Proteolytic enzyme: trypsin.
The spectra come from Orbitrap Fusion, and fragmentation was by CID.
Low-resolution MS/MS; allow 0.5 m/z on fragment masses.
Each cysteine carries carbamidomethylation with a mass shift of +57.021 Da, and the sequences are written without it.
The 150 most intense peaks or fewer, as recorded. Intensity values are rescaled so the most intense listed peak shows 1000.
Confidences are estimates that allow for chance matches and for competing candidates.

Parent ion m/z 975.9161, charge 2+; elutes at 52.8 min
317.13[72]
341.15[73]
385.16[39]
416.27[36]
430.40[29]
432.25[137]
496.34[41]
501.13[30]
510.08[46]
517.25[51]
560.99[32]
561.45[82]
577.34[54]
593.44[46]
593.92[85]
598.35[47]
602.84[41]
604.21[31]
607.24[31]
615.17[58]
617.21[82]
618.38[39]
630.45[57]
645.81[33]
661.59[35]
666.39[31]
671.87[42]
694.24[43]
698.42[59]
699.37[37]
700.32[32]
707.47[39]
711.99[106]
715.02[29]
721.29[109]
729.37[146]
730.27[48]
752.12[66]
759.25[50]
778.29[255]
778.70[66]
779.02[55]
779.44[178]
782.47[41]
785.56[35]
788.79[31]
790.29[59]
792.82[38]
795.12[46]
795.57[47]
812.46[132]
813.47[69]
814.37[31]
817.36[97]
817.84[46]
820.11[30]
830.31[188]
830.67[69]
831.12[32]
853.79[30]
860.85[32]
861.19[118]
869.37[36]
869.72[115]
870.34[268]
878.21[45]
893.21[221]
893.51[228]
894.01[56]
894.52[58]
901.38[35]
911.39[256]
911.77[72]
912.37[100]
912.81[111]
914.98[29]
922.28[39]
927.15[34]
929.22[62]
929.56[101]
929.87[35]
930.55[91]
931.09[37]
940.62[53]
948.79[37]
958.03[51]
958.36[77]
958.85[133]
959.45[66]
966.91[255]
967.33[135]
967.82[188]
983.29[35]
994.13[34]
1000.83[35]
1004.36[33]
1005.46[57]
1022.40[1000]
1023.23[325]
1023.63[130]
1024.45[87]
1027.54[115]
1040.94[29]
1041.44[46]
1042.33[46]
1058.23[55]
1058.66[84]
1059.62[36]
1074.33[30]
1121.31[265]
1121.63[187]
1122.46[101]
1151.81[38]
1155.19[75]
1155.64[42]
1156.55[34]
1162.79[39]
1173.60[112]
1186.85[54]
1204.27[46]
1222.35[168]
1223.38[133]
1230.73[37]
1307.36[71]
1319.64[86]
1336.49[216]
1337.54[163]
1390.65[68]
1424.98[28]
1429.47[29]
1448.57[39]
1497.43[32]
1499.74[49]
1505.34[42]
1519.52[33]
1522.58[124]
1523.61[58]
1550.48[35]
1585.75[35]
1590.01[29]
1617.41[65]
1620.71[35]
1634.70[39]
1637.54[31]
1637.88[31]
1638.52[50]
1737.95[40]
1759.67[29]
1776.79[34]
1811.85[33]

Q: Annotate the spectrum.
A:
y3 +AAR	317.13
y4 +D	432.25
y6 +CE	721.29
y7 +G	778.29
y8 +D	893.51
y9 +E	1022.40
y10 +V	1121.31
y11 +T	1222.35
y12 +N	1336.49
y14 +GE	1522.58
y15 +D	1637.54
y16^2 +T	870.34
b6	615.17
b7 +N	729.37
b8 +T	830.31
b9 +V	929.56
b10 +E	1058.66
b11 +D	1173.60
b13 +GC	1390.65
b14 +E	1519.52
b15 +D	1634.70
b17 +AA	1776.79
y9-H2O	1004.36
y13-NH3	1448.57
b8-H2O	812.46
b9-H2O	911.39
b10-NH3	1041.44
b17-NH3	1759.67
y10^2 or y5	561.45
precursor-H2O^2	966.91
b7+i	730.27
y9+i	1023.23
b10+i	1059.62
y11+i	1223.38
y12+i	1337.54
y14+i	1523.61

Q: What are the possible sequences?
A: VLTDGENTVEDGCEDAAR
Reliability: 0.99